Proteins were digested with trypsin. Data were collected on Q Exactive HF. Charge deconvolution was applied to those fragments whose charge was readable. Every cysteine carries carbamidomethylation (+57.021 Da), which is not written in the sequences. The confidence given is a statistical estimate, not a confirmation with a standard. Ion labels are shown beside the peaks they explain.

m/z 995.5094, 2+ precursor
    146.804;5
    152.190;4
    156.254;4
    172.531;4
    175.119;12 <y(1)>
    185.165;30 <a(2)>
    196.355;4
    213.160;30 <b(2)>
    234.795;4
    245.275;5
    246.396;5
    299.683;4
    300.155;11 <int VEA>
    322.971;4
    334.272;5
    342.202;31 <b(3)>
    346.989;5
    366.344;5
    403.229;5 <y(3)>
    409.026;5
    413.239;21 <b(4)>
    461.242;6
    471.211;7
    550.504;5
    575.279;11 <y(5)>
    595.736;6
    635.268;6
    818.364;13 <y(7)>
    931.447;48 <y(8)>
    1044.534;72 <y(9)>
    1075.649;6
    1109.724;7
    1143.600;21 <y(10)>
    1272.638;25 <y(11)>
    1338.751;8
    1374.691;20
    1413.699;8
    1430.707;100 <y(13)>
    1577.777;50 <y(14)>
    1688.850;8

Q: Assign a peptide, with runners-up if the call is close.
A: IVEAFGTEVLLENGDIDR
Estimated confidence: confident

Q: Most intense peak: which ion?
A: That peak, m/z 1430.707, is y(13): the last 13 residues (GTEVLLENGDIDR), charge 1+.

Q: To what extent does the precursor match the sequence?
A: A theoretical m/z of 995.5100 puts the error at -0.6 ppm.

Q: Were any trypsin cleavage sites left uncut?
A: No.

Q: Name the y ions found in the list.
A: y1, y3, y5, y7, y8, y9, y10, y11, y13 and y14.